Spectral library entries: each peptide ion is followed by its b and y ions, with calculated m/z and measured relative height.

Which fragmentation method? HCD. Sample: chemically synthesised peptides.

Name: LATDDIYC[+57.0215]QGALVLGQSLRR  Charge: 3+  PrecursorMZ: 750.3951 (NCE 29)
1068.547;15 <y19^2+>
1038.033;1 <b19^2+>
1033.028;47 <y18^2+>
982.505;27 <y17^2+>
924.991;26 <y16^2+>
867.478;24 <y15^2+>
810.936;100 <y14^2+>
792.377;1 <b7>
729.404;39 <y13^2+>
649.389;10 <y12^2+>
629.314;3 <b6>
585.359;8 <y11^2+>
556.849;1 <y10^2+>
521.330;1 <y9^2+>
516.230;9 <b5>
464.788;1 <y8^2+>
415.254;1 <y7^2+>
401.203;4 <b4>
358.712;1 <y6^2+>
286.176;6 <b3>
185.128;27 <b2>
175.119;4 <y1>

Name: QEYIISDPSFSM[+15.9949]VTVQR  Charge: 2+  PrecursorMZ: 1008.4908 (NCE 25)
1841.863;1 <b16>
1758.873;4 <y15>
1713.804;1 <b15>
1614.736;1 <b14>
1595.810;8 <y14>
1513.688;1 <b13>
1482.726;32 <y13>
1414.620;1 <b12>
1369.642;66 <y12>
1282.610;24 <y11>
1267.584;1 <b11>
1180.552;2 <b10>
1167.583;100 <y10>
1070.530;4 <y9>
1033.484;1 <b9>
983.498;5 <y8>
946.452;1 <b8>
944.461;1 <y16^2+>
879.940;4 <y15^2+>
849.399;22 <b7>
836.429;12 <y7>
798.409;2 <y14^2+>
749.397;3 <y6>
741.867;4 <y13^2+>
734.372;6 <b6>
685.324;1 <y12^2+>
647.340;24 <b5>
641.808;1 <y11^2+>
602.362;4 <y5>
584.295;8 <y10^2+>
534.256;51 <b4>
503.294;15 <y4>
421.172;49 <b3>
402.246;6 <y3>
303.178;12 <y2>
258.108;24 <b2>
175.119;7 <y1>

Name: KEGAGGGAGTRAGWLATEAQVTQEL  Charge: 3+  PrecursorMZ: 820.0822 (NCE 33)
1440.734;2 <b16>
1369.697;2 <b15>
1256.613;3 <b14>
1099.551;5 <b23^2+>
1035.522;7 <b22^2+>
1018.505;3 <y9>
1013.512;5 <b12>
984.998;27 <b21^2+>
942.475;4 <b11>
935.464;100 <b20^2+>
871.434;73 <b19^2+>
835.916;81 <b18^2+>
786.374;2 <b10>
771.395;36 <b17^2+>
720.871;61 <b16^2+>
685.352;49 <b15^2+>
628.810;19 <b14^2+>
628.305;5 <b8>
557.268;3 <b7>
507.260;2 <b12^2+>
500.246;4 <b6>
490.251;13 <y4>
471.741;3 <b11^2+>
443.225;4 <b5>
389.203;15 <y3>
386.203;7 <b4>
315.166;4 <b3>
261.145;13 <y2>
258.145;7 <b2>
132.102;35 <y1>

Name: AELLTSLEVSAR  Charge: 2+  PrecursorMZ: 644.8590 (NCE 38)
1088.631;13 <y10>
975.547;38 <y9>
862.463;98 <y8>
761.415;50 <y7>
674.383;19 <y6>
561.299;23 <y5>
528.303;1 <b5>
432.257;27 <y4>
427.255;1 <b4>
333.188;11 <y3>
314.171;39 <b3>
246.156;5 <y2>
201.087;100 <b2>
175.119;25 <y1>

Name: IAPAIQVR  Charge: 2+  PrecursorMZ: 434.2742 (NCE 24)
754.457;1 <y7>
683.420;21 <y6>
586.367;7 <y5>
515.330;7 <y4>
466.302;1 <b5>
402.246;2 <y3>
377.732;3 <y7^2+>
353.218;1 <b4>
342.214;100 <y6^2+>
293.687;1 <y5^2+>
282.181;1 <b3>
274.187;1 <y2>
258.169;1 <y4^2+>
185.128;7 <b2>
175.119;1 <y1>